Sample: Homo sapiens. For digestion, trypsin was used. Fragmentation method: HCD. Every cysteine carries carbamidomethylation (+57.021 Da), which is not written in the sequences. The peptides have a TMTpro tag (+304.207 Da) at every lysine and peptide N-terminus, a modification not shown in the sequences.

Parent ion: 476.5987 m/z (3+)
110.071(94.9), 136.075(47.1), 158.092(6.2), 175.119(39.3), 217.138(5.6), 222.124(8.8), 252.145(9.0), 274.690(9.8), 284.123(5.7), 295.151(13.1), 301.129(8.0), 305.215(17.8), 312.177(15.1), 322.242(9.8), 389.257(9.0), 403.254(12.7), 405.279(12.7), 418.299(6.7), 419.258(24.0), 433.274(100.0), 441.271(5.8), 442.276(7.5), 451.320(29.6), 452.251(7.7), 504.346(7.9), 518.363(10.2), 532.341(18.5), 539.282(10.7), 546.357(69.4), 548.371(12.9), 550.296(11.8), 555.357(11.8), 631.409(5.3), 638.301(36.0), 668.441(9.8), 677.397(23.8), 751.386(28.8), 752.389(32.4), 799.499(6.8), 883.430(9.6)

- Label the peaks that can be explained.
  {"Imm-H": 110.071, "Imm-Y": 136.075, "y1-17": 158.092, "y1": 175.119, "y2-17": 295.151, "int YH": 301.129, "intact tag": 305.215, "y2": 312.177, "a1": 405.279, "b1": 433.274, "a2": 518.363, "b2": 546.357, "y4": 638.301, "b3": 677.397, "y5": 751.386}

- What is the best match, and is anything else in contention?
  QLMLYYHR, 99%

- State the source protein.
  Cilia- and flagella-associated protein 298 (CFAP298, P57076), residues 241 to 248.

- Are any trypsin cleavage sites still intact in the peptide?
  No missed sites.